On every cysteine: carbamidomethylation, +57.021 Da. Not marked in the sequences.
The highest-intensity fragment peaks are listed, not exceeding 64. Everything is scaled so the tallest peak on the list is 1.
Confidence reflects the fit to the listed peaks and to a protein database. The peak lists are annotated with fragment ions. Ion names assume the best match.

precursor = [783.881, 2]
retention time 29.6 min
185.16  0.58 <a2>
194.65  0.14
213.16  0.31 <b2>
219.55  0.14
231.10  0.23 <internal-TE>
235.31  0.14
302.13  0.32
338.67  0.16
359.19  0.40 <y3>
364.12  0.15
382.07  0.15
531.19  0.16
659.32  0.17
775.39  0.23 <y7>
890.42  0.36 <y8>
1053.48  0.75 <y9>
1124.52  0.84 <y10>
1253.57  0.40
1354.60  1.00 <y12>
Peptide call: LVTEAYDTLSDPDK
Probability correct: 0.99
Runners-up: none found
Mods: none; Calculated mass: 1565.7461 Da; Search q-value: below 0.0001; From protein: Chaperone protein DnaJ (dnaJ2, A0A0D8FSR9); Location: 47-60; Species: Ferrimicrobium acidiphilum; Residues the ladder does not order: L1-V2, T3-E4, T8-D11, P12-K14

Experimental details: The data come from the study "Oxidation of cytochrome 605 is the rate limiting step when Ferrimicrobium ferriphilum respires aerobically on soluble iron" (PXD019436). Sample species: Ferrimicrobium acidiphilum DSM 19497. Recorded for this sample: strain: DSM 19497; material: cells. Protease for the digest: trypsin. Tandem mass spectra were obtained on Orbitrap Fusion by means of HCD fragmentation.